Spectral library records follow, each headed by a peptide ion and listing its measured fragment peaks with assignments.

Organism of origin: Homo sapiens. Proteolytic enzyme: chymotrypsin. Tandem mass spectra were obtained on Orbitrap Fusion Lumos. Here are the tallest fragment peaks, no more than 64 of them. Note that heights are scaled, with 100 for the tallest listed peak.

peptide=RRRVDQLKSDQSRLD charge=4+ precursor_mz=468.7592
109.452	6	?
110.071	32	?
129.102	33	?
149.118	9	?
149.896	8	?
156.077	10	?
156.149	10	?
170.250	12	?
178.359	36	?
333.696	15	b5-NH3 2+
342.206	38	b5 2+
348.024	13	?
351.553	34	b8 3+
375.064	13	?
403.226	12	y3
406.237	14	b6 2+
406.734	17	?
407.233	18	?
418.906	32	b10 3+
435.243	13	?
440.256	42	?
444.421	13	?
445.239	14	?
453.997	13	?
458.259	33	?
462.775	15	b7 2+
464.255	33	precursor-H2O 4+
464.504	85	precursor-NH3 4+
464.754	100	precursor-NH3 4+ isotope
490.261	39	y4
526.827	30	b8 2+
601.291	21	y5-NH3
618.325	40	y5
733.355	15	y6
820.379	34	y7
1328.932	12	?
1718.609	13	?
ID confidence: 99%

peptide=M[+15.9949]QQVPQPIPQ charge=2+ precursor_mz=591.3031
101.071	7	imm(Q)
102.055	9	?
110.071	18	?
120.080	20	?
129.103	45	?
132.102	6	?
136.076	29	?
147.077	12	y1
148.060	8	?
156.077	8	?
157.097	6	?
159.091	17	?
166.086	15	?
166.914	6	?
171.113	7	?
173.129	32	?
175.107	6	?
178.363	7	?
182.081	13	?
183.148	8	?
185.091	7	?
188.071	46	?
200.139	9	?
201.123	16	?
205.098	30	?
210.025	9	?
226.119	12	y2-H2O
229.155	65	?
240.134	8	?
244.130	100	y2
262.118	14	?
276.103	8	b2
316.187	12	?
319.139	8	?
364.164	10	?
404.160	8	b3
436.255	8	y4-H2O
483.255	16	?
503.231	23	b4
520.272	7	?
532.219	8	?
546.777	7	?
555.930	7	?
563.840	7	?
563.953	6	?
567.751	10	?
573.276	7	?
582.279	13	b5-H2O
583.303	16	?
656.826	12	?
713.357	6	?
714.373	10	?
728.352	13	b6
752.359	8	?
784.891	8	?
847.442	8	?
934.480	10	?
935.467	16	?
936.444	8	?
938.487	7	b8
952.484	11	?
965.491	8	?
1069.558	9	?
1210.279	7	?
ID confidence: 99%

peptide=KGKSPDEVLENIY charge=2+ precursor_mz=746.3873
101.071	20	?
110.071	17	?
120.080	26	?
129.103	100	?
136.075	38	imm(Y)
143.117	29	?
148.061	18	?
155.069	22	?
155.082	16	?
159.091	16	?
171.112	30	?
178.053	21	?
182.081	22	y1
188.070	16	?
200.103	16	?
200.140	50	?
201.124	27	?
210.025	22	?
213.087	18	?
226.082	16	?
228.134	24	?
231.097	16	?
235.107	29	?
243.134	29	?
244.093	53	?
247.129	27	?
249.108	24	?
269.126	24	?
284.125	17	?
295.166	26	y2
342.128	18	int PDE
355.162	26	?
357.177	34	int LEN
386.202	17	?
465.197	45	?
477.765	20	b9 2+
483.221	20	?
492.224	22	?
542.294	16	b10 2+
542.781	16	?
577.261	21	?
590.798	29	b11-NH3 2+
599.312	83	b11 2+
642.360	21	?
655.859	23	b12 2+
714.872	46	?
729.316	34	?
742.374	20	b7
841.444	63	b8
868.404	20	?
869.415	20	?
954.533	48	b9
955.523	23	?
961.526	35	?
983.440	20	?
1001.464	16	?
1069.555	18	?
1083.569	43	b10
1084.550	33	?
1197.615	95	b11
1198.600	52	?
1199.625	26	?
1229.549	17	?
1246.563	29	?
ID confidence: 99%

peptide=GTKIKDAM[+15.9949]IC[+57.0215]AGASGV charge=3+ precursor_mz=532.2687
110.071	13	?
118.087	69	y1
119.081	8	?
120.081	7	?
129.103	100	?
131.081	7	a2
133.042	10	imm(C(cam))
136.075	10	?
141.066	9	b2-H2O
145.061	20	?
157.097	11	y2-H2O
159.076	15	b2
175.108	88	y2
182.081	6	?
198.086	14	int GAS-H2O
204.081	7	?
216.098	8	int GAS
230.115	15	?
232.075	12	?
262.141	32	y3
274.123	9	?
289.099	15	int C[+57.0215]AG
334.108	8	int DAM[+15.9949]
360.133	9	int C[+57.0215]AGA
400.254	13	b4
431.230	6	b8 2+
456.282	6	?
456.616	7	?
458.580	7	?
468.233	8	?
473.775	8	?
475.249	7	?
477.909	9	?
495.253	7	?
517.803	7	?
518.294	8	?
522.787	11	?
523.287	16	?
523.781	7	?
526.272	13	precursor-H2O 3+
546.765	8	?
553.789	7	?
567.786	12	b10 2+
575.279	15	?
599.820	7	?
603.310	8	b11 2+
603.808	16	?
604.819	7	?
610.790	6	?
611.300	7	?
617.821	6	?
631.818	34	b12 2+
635.385	10	?
635.894	17	?
653.333	11	?
667.332	14	b13 2+
683.914	35	?
688.352	7	?
710.853	7	b14 2+
730.855	10	b15-NH3 2+
739.357	9	b15 2+
861.449	10	b8
974.536	11	b9
989.504	7	?
ID confidence: 99%